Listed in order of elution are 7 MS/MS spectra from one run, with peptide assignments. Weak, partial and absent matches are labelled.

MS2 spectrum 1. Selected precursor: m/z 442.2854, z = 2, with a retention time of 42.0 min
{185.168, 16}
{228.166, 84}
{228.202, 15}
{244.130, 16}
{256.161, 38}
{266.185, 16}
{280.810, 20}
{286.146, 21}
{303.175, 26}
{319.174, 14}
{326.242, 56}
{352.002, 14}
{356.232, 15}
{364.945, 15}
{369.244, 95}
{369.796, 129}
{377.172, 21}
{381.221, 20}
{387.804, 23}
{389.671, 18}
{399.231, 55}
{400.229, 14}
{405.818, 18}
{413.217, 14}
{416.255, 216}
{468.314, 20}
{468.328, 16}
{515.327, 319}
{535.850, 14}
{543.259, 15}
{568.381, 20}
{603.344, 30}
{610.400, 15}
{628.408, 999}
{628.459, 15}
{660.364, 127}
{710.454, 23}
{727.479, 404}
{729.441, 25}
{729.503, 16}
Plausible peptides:
* [Carbamidomethyl]-VVLVLAGR | 0.85
Share of listed intensity explained: 77% | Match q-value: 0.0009 | Stretches of unproven order: A6-R8
Marked peaks:
y6	628.408
y7	727.479
y5	515.327
y4	416.255
b3	369.244
a2	228.166
LVL internal	326.242
y4-17	399.231
b2	256.161
y3	303.175
y7-17	710.454
y3-17	286.146
b4	468.314

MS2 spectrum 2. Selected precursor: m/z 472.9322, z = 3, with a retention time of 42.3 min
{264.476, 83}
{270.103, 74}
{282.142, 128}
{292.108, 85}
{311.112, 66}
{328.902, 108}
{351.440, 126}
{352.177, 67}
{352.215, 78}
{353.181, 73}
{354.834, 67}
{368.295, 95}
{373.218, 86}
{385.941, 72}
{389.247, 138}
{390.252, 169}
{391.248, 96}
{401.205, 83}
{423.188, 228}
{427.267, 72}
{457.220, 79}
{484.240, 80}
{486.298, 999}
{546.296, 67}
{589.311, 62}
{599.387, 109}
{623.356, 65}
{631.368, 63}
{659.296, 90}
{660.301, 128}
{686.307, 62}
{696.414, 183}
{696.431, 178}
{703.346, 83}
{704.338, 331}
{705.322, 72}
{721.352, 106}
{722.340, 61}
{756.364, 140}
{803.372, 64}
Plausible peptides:
* [Carbamidomethyl]-QILHGDPLPLTR | 0.30
Marked peaks:
y4	486.298
b6-17	704.338
y6	696.431
y3	389.247
b2-17	282.142
y5	599.387
b6	721.352
b6-18	703.346
GDP internal	270.103
b6-18(2+)	352.177
b5-17	589.311

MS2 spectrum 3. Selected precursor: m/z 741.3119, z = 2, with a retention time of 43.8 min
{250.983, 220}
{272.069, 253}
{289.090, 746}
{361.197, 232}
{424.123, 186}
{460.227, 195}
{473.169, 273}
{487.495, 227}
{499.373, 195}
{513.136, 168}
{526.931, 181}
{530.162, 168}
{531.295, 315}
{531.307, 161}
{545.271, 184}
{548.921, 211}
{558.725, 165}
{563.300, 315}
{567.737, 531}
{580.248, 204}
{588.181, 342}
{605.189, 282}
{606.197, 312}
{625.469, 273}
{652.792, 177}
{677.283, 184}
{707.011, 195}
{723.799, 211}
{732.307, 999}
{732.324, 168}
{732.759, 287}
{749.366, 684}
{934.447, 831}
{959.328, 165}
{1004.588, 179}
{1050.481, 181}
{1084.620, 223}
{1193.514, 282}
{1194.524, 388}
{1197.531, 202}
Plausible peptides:
* QC[Carbamidomethyl]GSDGQW[Dioxidation]GLWR | 0.80
* QC[Carbamidomethyl]GSDGQWGLW[Dioxidation]R | 0.10
Marked peaks, assuming the first:
precursor-18(2+)	732.307
y7	934.447
b2	289.090
y5	749.366
y10+i	1194.524
b6	605.189
y10	1193.514
b2-17	272.069
y2	361.197
y11(2+)	677.283
b5-18	530.162
y4	531.307

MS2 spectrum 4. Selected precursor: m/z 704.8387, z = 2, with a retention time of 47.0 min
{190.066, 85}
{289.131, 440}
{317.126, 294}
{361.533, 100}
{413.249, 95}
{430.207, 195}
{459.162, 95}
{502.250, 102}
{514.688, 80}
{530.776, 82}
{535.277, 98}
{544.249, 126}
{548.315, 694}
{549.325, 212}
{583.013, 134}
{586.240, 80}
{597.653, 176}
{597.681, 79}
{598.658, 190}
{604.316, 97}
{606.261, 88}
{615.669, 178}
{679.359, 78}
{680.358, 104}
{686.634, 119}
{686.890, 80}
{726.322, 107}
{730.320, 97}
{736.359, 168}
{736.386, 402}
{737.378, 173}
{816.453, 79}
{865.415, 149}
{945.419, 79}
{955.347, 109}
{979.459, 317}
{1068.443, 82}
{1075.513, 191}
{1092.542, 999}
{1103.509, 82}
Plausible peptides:
* [Carbamidomethyl]-C[Carbamidomethyl]VLNEGMPIYR | 0.75
Marked peaks:
y9	1092.542
y4	548.315
a2	289.131
y6	736.386
y8	979.459
b2	317.126
b3	430.207
y9-17	1075.513
y7	865.415
b4	544.249
b6	730.320
a1	190.066
y5	679.359

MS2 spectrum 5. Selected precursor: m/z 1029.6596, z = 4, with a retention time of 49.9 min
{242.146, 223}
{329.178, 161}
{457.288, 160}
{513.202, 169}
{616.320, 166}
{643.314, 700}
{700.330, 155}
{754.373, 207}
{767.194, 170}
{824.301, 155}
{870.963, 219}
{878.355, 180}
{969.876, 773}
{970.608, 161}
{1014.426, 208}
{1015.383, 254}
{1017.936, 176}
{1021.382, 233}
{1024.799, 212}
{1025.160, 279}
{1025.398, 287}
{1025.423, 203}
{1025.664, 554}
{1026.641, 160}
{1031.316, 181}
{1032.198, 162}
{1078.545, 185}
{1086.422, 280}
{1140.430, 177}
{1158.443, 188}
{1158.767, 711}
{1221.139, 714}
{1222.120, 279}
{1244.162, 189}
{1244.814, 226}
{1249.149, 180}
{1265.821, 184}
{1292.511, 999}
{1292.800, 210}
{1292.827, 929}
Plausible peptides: unknown

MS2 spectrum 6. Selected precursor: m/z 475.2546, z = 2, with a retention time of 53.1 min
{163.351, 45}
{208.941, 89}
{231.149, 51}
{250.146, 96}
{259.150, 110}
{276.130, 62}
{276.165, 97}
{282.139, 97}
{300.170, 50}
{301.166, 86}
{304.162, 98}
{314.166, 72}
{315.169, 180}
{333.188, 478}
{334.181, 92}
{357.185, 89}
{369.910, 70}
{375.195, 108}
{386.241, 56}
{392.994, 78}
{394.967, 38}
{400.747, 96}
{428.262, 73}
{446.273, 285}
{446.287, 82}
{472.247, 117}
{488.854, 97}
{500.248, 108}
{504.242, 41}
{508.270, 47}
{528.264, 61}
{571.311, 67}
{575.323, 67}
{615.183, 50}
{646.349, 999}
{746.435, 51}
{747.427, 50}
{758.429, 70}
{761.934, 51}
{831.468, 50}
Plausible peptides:
* [Carbamidomethyl]-FVAELWK | 0.45
Marked peaks:
y5	646.349
y2	333.188
y3	446.273
y5-17(2+)	315.169
b3	375.195
AELW internal	500.248
b2	304.162
a2	276.165
b3-18	357.185
y3-18	428.262
AEL internal	314.166
y4	575.323
LW internal	300.170
b4	504.242

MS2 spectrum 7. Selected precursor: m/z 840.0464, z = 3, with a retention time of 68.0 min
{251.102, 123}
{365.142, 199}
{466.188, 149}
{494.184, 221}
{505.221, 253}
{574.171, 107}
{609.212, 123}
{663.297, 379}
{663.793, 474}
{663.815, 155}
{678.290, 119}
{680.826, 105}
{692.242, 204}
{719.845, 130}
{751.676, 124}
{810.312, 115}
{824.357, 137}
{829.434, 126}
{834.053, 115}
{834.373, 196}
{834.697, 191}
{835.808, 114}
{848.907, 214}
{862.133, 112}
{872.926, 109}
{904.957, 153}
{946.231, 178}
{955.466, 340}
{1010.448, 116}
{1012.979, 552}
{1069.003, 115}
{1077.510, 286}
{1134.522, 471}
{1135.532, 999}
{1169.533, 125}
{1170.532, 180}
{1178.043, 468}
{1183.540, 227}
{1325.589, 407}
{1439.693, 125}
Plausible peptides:
* YSNEDTLSVALPYFWEH[Carbamidomethyl]FDK | 0.25
* YSNEDTLSVALPYFWE[Carbamidomethyl]HFDK | 0.05
* YSNEDTLSVALPYFWEHFD[Carbamidomethyl]K | 0.05
Marked peaks, assuming the first:
y16(2+)	1012.979
y9(2+)+i	663.793
y18(2+)	1134.522
y19(2+)	1178.043
y9	1325.589
y9(2+)	663.297
y15(2+)	955.466
y17(2+)	1077.510
b4	494.184
b6-18	692.242
b3	365.142
precursor-17(3+)	834.373
y14(2+)	904.957
a4	466.188
y10(2+)	719.845
y19-17(2+)	1169.533
b2	251.102
b5	609.212
precursor-18(3+)	834.053
y17-17(2+)	1069.003

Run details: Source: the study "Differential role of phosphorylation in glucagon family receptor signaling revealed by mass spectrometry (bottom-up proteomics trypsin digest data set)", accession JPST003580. The sample analysed here came from Homo sapiens. Recorded for this sample: strain: FreeStyle 293-F; material: cells; treatment: vehicle (DMSO); time: 10 min. The proteins underwent trypsin digestion.